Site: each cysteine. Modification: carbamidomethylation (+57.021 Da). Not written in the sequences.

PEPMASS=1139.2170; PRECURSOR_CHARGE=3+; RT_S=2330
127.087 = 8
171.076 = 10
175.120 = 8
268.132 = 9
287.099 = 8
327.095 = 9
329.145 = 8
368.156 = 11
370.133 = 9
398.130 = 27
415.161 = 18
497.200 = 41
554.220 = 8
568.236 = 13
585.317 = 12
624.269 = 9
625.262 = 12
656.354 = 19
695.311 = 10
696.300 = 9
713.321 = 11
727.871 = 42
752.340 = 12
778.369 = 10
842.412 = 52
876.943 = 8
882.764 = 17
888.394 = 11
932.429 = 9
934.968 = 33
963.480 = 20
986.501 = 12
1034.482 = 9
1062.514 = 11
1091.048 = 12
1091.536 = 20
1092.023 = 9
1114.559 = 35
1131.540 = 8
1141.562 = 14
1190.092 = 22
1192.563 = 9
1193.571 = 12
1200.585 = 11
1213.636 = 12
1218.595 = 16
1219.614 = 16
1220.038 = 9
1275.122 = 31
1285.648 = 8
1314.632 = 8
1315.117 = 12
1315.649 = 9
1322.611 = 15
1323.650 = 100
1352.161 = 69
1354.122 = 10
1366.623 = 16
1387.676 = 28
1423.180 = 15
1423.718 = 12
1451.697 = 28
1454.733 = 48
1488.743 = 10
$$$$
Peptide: no reliable match

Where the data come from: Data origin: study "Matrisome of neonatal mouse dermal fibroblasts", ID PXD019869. Biological source: Mus musculus. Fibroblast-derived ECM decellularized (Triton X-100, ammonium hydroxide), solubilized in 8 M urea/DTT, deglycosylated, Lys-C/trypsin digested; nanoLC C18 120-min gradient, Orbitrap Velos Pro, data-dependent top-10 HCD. Sample conditions: material: extracellular matrix deposited by neonatal dermal fibroblasts; genotype: wild type; extract: decellularized matrix, urea solubilized, deglycosylated, Lys-C/trypsin digest. Protease for the digest: trypsin. The data come from LTQ Orbitrap Velos.